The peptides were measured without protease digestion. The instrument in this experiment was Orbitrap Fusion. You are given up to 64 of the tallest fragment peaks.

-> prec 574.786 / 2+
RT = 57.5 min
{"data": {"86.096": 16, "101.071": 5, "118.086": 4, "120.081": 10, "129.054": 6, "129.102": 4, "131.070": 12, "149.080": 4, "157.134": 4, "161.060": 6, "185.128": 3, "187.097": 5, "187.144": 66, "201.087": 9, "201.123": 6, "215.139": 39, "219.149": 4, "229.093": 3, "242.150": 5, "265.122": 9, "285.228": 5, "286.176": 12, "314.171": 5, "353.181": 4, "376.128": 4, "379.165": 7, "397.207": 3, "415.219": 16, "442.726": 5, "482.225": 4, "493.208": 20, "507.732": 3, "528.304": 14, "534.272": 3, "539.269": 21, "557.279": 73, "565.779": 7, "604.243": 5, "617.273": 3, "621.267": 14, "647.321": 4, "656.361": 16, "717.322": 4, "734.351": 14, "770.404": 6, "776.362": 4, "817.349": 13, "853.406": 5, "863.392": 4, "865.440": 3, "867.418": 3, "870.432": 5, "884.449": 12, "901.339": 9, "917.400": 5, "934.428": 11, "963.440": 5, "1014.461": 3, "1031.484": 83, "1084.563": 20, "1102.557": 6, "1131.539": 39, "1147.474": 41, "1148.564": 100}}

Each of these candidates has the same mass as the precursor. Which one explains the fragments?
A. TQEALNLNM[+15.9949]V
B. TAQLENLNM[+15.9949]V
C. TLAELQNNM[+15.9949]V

C; TLAELQNNM[+15.9949]V.

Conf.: 99%
Assignments: 86.10: immonium L/I | 101.07: immonium Q | 118.09: y1 | 157.13: int(LA-CO) | 185.13: int(LA) | 187.14: a2 | 201.09: int(AE) | 201.12: y2-CH4SO | 215.14: b2 | 229.09: int(NN) | 242.15: int(LQ) | 265.12: y2 | 286.18: b3 | 314.17: int(LAE) | 376.13: int(NNM[+15.9949]) | 379.17: y3 | 397.21: b4-H2O | 415.22: b4 | 493.21: y4 | 528.30: b5 | 565.78: parent-H2O^2 | 604.24: y5-NH3 | 621.27: y5 | 656.36: b6 | 717.32: y6-NH3 | 734.35: y6 | 770.40: b7 | 863.39: y7 | 867.42: b8-NH3 | 870.43: y8-CH4SO | 884.45: b8 | 917.40: y8-NH3 | 934.43: y8 | 1014.46: b9-NH3 | 1031.48: b9 | 1148.56: parent